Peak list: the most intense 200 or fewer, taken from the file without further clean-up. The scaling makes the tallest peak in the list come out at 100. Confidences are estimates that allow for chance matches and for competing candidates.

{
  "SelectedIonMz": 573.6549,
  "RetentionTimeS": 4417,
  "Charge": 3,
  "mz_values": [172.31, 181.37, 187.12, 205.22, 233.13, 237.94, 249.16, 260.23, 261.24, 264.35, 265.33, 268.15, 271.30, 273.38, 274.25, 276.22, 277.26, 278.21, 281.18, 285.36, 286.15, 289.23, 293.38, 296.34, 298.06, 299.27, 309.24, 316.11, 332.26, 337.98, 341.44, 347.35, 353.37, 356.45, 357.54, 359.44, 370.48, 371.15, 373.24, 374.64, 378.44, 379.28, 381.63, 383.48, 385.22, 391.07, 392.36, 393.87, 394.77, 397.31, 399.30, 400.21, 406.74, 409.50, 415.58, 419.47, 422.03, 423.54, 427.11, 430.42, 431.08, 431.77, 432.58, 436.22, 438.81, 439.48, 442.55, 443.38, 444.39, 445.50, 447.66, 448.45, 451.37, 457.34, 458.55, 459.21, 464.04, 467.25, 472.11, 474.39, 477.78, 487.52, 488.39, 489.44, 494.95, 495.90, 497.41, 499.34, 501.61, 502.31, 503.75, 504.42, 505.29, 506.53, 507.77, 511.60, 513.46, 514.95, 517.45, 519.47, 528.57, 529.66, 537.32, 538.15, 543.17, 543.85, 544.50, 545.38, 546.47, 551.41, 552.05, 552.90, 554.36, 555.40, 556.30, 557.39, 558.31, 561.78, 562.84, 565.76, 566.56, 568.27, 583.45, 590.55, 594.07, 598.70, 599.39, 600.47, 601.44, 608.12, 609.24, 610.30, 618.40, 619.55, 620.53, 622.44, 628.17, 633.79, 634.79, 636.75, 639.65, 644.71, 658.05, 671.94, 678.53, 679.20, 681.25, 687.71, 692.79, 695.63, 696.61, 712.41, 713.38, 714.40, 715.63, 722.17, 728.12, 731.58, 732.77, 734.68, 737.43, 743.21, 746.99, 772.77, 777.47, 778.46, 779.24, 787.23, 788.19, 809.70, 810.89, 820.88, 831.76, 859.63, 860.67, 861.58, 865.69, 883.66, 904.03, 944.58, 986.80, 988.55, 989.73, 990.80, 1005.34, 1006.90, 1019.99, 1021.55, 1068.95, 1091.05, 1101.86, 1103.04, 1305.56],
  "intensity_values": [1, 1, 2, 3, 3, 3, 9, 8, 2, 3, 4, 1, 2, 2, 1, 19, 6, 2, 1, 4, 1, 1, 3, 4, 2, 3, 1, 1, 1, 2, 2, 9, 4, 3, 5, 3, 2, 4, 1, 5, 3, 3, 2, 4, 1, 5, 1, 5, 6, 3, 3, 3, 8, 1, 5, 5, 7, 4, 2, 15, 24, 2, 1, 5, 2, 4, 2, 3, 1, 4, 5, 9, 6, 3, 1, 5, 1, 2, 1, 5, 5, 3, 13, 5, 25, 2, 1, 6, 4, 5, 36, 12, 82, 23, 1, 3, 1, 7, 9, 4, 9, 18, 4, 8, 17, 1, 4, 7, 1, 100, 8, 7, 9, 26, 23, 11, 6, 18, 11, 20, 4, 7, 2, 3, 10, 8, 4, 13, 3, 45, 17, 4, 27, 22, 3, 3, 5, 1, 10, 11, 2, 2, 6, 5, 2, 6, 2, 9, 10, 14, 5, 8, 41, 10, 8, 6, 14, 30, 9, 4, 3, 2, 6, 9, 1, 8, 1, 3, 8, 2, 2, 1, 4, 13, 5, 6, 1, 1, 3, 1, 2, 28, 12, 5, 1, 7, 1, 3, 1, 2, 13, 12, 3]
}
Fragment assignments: 260.23 [y2 +IK], 347.35 [y3 +S], 448.45 [y4 +T], 505.29 [y5 +G], 618.40 [y6 +L], 731.58 [y7 +I], 859.63 [y8 +Q], 430.42 [y8++], 503.75 [y9++ +F], 499.34 [b4], 713.38 [b6 +TI], 431.08 [b7++ +F], 988.55 [b8 +Q], 551.41 [b9++ +I], 608.12 [b10++ +L], 636.75 [b11++ +G], 488.39 [y5-NH3], 494.95 [b8++ or y9-H2O++], 600.47 [y6-H2O or b5], 489.44 [y5-NH3 13C], 714.40 [b6 13C], 732.77 [y7 13C], 860.67 [y8 13C], 989.73 [b8 13C]
What it could be:
#1 HVFDTIFQILGTSIK - secure
Modified residues: none
Precursor mass error: +1.5 ppm
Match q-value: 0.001
Taxon: Drosophila melanogaster
Observed mass: 1717.943 Da
Order taken from the database: H1-D4, T5-I6, I14-K15

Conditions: Species sampled: Drosophila melanogaster. Formaldehyde-crosslinked nuclear extracts from 12-24 h embryos; tandem IgG and streptavidin affinity purification of tagged baits; on-bead trypsin digestion; C18 StageTip desalting; LC-MS/MS on Orbitrap Velos Pro, Elite or Exploris 480. Recorded for this sample: material: embryo nuclear extract; time: 12 to 24 h embryos; treatment: bait Jarid2; genotype: BioTAP-tagged transgenic line; method: BioTAP-XL affinity purification. Digestion enzyme: trypsin. The spectra were recorded with CID fragmentation. Fragment m/z values are accurate only to about 0.5.